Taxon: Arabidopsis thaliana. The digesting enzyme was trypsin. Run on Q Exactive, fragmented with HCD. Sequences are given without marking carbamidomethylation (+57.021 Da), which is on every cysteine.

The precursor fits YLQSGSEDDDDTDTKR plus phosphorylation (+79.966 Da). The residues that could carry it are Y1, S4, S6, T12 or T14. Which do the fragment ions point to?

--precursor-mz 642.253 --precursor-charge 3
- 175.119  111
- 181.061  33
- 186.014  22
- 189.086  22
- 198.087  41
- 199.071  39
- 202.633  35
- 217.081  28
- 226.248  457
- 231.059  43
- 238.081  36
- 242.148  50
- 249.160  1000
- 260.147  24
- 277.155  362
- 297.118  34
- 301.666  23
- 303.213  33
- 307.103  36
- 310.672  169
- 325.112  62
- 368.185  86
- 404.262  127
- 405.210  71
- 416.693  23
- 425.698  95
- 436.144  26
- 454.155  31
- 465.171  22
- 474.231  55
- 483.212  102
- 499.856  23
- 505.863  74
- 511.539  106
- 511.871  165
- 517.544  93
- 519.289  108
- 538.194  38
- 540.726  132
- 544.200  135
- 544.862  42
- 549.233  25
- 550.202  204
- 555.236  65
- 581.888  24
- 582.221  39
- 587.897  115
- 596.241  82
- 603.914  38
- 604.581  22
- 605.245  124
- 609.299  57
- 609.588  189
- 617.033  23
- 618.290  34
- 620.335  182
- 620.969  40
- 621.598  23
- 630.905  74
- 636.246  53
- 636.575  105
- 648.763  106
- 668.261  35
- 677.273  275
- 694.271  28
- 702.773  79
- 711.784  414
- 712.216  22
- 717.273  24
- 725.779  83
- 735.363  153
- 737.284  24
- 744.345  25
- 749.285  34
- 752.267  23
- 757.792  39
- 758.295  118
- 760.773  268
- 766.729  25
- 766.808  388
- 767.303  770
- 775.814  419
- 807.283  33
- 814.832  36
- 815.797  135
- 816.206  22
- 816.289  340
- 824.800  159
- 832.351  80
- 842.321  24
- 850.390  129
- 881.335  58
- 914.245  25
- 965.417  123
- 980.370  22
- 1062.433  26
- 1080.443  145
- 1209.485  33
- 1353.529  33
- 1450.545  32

Checked against y11++ at 648.763, y12++ at 677.273 and y12+ at 1353.529: S4 fits, no fit for S6. The fragment evidence, b2+ at 277.155, y13++ at 760.773 and y14++ at 824.800, agrees with S4 but not with Y1. Evidence: y5++ at 310.672, y5+ at 620.335 and y12++ at 677.273. Fits S4. Does not fit T12. The site is S4, and the peptide is written YLQS[Phospho]GSEDDDDTDTKR.

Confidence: near certain
Fragment matches: y1+ +R = 175.12, y2+ +K = 303.21, y3+ +T = 404.26, y3++ = 202.63, y4+ +D = 519.29, y4++ = 260.15, y5+ +T = 620.34, y5++ = 310.67, y6+ +D = 735.36, y6++ = 368.19, y7+ +D = 850.39, y7++ = 425.70, y8+ +D = 965.42, y8++ = 483.21, y9+ +D = 1080.44, y9++ = 540.73, y10+ +E = 1209.49, y10++ = 605.25, y11++ +S = 648.76, y12+ +G = 1353.53, y12++ = 677.27, y13++ +S[Phospho] = 760.77, y14++ +Q = 824.80, y14+++ = 550.20, y15++ +L = 881.34, y15+++ = 587.90, b2+ +YL = 277.16, b3+ +Q = 405.21, y5-H2O++ = 301.67, y7-H2O++ = 416.69, y9-H2O+ = 1062.43, y10-H2O++ = 596.24, y12-H2O++ = 668.26, y13-H3PO4++ = 711.78, y14-H3PO4++ = 775.81, y14-H2O++ = 815.80, y14-NH3++ = 816.29, y15-H3PO4++ = 832.35, b4-H3PO4+ = 474.23, b6-H3PO4+ = 618.29, a2+ = 249.16, precursor-H3PO4+++ = 609.59, precursor-H2O+++ = 636.25, precursor-NH3+++ = 636.58, int. SE-CO = 189.09, int. SE-H2O = 199.07, int. SE = 217.08, int. DD = 231.06, int. LQ = 242.15